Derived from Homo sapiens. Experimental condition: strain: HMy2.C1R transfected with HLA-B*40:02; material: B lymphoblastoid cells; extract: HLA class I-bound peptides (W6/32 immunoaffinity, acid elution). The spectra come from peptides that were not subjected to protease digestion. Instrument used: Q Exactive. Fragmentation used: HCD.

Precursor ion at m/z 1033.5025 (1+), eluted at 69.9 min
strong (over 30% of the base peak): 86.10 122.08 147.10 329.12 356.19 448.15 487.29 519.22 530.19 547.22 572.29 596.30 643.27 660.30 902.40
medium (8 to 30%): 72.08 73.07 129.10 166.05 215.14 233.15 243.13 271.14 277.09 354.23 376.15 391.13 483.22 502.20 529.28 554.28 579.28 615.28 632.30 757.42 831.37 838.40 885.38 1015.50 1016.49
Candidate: M(+15.99)ENGVLGNAL
Confidence in the match: 0.99
PTMs: oxidation on M1; Elemental formula: C42H72N12O16S; Monoisotopic mass: 1032.4910 Da; Matched intensity: 59%; Bond coverage: 7 of 9; From protein: Nuclear autoantigenic sperm protein (NASP, P49321); Organism: Homo sapiens; Neutral mass: 1032.495 Da
Identified fragments: y5 487.29 | y8 757.42 | b2 277.09 | b3 391.13 | b4 448.15 | b5 547.22 | b6 660.30 | b8 831.37 | b9 902.40 | y4-H2O 356.19 | b5-CH4SO 483.22 | b5-NH3 530.19 | b6-CH4SO 596.30 | b6-NH3 643.27 | b9-CH4SO 838.40 | b9-NH3 885.38 | a5 519.22 | a6 632.30 | internal-NGV 271.14 | immonium V 72.08 | immonium L/I 86.10